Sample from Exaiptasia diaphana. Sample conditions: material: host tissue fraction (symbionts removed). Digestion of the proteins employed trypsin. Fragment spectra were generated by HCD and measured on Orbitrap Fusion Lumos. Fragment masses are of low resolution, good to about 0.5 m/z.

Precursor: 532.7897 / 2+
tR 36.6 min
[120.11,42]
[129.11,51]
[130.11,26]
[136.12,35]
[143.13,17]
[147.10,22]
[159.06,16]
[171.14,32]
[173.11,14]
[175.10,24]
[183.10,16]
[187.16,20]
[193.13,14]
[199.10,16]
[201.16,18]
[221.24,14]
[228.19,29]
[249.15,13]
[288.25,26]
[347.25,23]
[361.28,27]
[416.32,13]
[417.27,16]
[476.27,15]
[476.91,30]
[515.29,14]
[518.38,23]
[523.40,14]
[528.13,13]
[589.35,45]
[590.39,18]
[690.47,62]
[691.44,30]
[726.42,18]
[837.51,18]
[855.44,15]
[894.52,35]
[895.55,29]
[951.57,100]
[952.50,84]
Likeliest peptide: IGGFTATELR
Match probability: 0.99
Could also be: none found
Modified residues: none
Molecular formula: C47H77N13O15
Theoretical neutral mass: 1063.5662 Da
Precursor error: -1.3 ppm
Share of listed intensity explained: 51%
Bonds covered: 9 of 9
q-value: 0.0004
Protein: Metalloendopeptidase (A0A913X2K2)
Taxon: Exaiptasia diaphana
Stretches of unproven order: none
Ion assignments: imm F at 120.11, a2 at 143.13, b2 at 171.14, y1 at 175.10, b3 at 228.19, y2 at 288.25, a4 at 347.25, y3 at 417.27, b5 at 476.27, y4 at 518.38, y5 at 589.35, y5 isotope at 590.39, y6 at 690.47, y6 isotope at 691.44, y7 at 837.51, y8 at 894.52, y9 at 951.57